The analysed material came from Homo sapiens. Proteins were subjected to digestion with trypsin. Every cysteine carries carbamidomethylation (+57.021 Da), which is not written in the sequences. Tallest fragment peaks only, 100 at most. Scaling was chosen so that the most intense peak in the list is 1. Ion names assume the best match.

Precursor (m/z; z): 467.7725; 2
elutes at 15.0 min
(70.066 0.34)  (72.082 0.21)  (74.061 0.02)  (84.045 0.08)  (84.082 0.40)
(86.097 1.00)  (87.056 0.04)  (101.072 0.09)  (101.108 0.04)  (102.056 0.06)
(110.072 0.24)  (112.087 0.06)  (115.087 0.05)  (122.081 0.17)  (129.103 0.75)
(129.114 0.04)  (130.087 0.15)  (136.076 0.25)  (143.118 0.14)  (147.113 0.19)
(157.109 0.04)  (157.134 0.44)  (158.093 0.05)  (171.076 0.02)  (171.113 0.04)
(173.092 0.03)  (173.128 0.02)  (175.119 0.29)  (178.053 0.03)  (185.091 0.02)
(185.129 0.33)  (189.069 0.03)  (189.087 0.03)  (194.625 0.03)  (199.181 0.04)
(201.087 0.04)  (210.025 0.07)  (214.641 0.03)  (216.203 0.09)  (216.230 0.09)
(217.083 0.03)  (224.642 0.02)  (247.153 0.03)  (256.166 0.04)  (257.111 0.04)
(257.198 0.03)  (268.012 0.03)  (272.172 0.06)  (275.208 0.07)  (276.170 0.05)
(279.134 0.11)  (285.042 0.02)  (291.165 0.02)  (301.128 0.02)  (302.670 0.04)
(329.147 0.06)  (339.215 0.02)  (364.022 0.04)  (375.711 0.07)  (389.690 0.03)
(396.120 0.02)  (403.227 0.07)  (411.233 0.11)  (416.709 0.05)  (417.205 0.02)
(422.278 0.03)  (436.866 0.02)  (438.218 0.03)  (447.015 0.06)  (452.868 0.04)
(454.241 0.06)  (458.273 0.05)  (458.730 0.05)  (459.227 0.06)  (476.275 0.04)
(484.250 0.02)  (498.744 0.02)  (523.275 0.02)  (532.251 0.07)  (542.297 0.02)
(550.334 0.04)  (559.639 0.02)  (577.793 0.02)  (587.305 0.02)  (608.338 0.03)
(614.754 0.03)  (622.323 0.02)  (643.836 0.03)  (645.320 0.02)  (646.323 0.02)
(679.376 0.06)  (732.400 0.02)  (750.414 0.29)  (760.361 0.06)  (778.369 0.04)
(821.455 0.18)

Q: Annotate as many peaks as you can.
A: y1 = 147.113; y2 = 275.208; y3 = 422.278; y4 = 550.334; y5 = 679.376; y6 = 750.414; y6 2+ = 375.711; y7 = 821.455; y7 2+ = 411.233; b2 = 185.129; b3 = 256.166; y1-H2O = 129.103; y1-NH3 = 130.087; y2-H2O = 257.198; y6-H2O = 732.400; a2 = 157.134; AEQ internal = 329.147; imm(E-H2O) = 84.045; imm(K-NH3) = 84.082; imm(L/I) = 86.097; imm(Q) = 101.072; imm(K) = 101.108; imm(E) = 102.056

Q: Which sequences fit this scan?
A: LAAEQFKK
ID confidence: firm